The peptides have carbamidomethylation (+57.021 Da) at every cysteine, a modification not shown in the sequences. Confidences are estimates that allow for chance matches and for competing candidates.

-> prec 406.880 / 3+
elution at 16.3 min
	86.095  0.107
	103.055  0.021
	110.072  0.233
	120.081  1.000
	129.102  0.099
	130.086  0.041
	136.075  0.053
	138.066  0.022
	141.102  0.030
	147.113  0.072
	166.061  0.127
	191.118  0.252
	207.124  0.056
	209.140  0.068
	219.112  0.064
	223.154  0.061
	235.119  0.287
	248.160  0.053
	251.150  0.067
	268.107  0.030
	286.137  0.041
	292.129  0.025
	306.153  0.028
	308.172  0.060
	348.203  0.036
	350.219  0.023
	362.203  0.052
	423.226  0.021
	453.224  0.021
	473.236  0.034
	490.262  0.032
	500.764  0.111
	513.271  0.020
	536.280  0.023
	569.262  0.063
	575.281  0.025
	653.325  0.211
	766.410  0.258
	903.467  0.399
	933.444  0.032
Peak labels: {"147.113": "y(1)+ +K", "248.160": "y(2)+ +T", "362.203": "y(3)+ +N", "490.262": "y(4)+ +Q", "653.325": "y(5)+ +Y", "766.410": "y(6)+ +I", "903.467": "y(7)+ +H", "500.764": "y(8)++ +P", "536.280": "y(9)++ +A", "219.112": "b(2)+ +FA", "453.224": "b(4)+ +PH", "129.102": "y(1)-H2O+", "130.086": "y(1)-NH3+", "473.236": "y(4)-NH3+", "191.118": "a(2)+", "207.124": "PH-CO internal", "223.154": "HI-CO internal", "235.119": "PH internal", "251.150": "HI internal", "292.129": "YQ internal", "306.153": "APH internal", "348.203": "PHI internal", "86.095": "imm L/I", "110.072": "imm H", "120.081": "imm F", "136.075": "imm Y"}
Best candidate: FAPHIYQNTK (0.99)
Molecular formula: C57H83N15O15 | Monoisotopic mass: 1217.6193 Da | Backbone bonds with an ion: 9 of 9 | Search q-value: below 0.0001 | Organism: Sordaria macrospora | Residues the ladder does not order: none

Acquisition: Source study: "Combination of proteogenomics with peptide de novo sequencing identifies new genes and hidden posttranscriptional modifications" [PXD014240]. Source organism: Sordaria macrospora. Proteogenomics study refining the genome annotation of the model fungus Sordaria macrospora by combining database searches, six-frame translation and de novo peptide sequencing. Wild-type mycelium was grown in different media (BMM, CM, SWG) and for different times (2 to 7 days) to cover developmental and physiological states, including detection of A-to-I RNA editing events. Recorded for this sample: strain: R19027 (wild type); genotype: wild type; genome: PRJNA391581; material: mycelium; time: 7 days; medium: BMM liquid medium; method: trypsin digestion, pH 8. Protein digestion was performed with trypsin.